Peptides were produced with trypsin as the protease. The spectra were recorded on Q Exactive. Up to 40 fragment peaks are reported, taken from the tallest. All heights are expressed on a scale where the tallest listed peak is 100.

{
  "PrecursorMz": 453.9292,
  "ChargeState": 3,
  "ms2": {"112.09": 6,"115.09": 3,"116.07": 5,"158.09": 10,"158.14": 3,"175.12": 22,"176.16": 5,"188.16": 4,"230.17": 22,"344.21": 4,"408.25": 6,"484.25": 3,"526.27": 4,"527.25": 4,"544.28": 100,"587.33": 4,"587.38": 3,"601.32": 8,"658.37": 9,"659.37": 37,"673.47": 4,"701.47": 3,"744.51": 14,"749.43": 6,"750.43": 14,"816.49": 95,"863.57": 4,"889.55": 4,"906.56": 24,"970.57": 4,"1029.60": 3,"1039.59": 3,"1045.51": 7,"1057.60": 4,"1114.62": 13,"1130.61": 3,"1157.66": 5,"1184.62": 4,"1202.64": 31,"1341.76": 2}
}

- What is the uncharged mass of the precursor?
  Evaluating 3 × (m/z − 1.00728) gives 1358.766 Da.

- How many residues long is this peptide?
  A total of 9 residues.

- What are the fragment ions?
  175.12 [y1 +R], 544.28 [y6], 344.21 [b1 +(tmt)-N], 701.47 [b2 +K(tmt)], 816.49 [b3 +D], 970.57 [b5 +PG], 1057.60 [b6 +S], 1114.62 [b7 +G], 158.09 [y1-NH3], 526.27 [y6-H2O], 527.25 [y6-NH3], 1039.59 [b6-H2O], 673.47 [a2], 1029.60 [a6], 112.09 [imm. R-NH3], 230.17 [whole tag]

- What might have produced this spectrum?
  1. (tmt)-NK(tmt)DPGSGAR	99%

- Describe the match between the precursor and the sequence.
  The mass error is -1.1 ppm, as the calculated m/z is 453.9297.

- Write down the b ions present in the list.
  b1, b2, b3, b5, b6 and b7.